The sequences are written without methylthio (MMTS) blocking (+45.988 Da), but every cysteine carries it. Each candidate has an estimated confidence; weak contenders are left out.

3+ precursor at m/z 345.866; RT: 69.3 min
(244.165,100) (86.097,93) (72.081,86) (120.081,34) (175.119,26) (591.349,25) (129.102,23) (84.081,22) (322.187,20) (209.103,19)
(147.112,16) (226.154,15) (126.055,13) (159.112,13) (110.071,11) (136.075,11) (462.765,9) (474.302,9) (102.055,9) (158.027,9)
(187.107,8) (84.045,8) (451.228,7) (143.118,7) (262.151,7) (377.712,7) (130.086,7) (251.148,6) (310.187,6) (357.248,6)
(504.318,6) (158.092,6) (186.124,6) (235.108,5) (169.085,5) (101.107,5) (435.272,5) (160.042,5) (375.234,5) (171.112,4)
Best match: AHILEDIPK
ID confidence: very high, 99%
Runners-up: n/a
Calculated monoisotopic mass: 1034.5760 Da
Matched intensity: 53%
Bonds covered: 6 of 8
Observed mass: 1034.576 Da
Order not fixed by the main ion series: A1-H2, E5-D6
Ions assigned: 84.045 imm E-H2O, 84.081 imm K-NH3, 86.097 imm L/I, 101.107 imm K, 102.055 imm E, 110.071 imm H, 129.102 y1-H2O, 130.086 y1-NH3, 147.112 y1, 209.103 b2, 226.154 y2-H2O, 244.165 y2, 251.148 internal HI, 322.187 b3, 357.248 y3, 435.272 b4

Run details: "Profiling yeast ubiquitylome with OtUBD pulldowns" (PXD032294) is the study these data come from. The sample was prepared from Saccharomyces cerevisiae. Conditions of this sample: material: whole cell lysate, affinity pulldown eluate; medium: YPD; time: mid-exponential phase. The protease used was trypsin. Analysis was carried out on Q Exactive.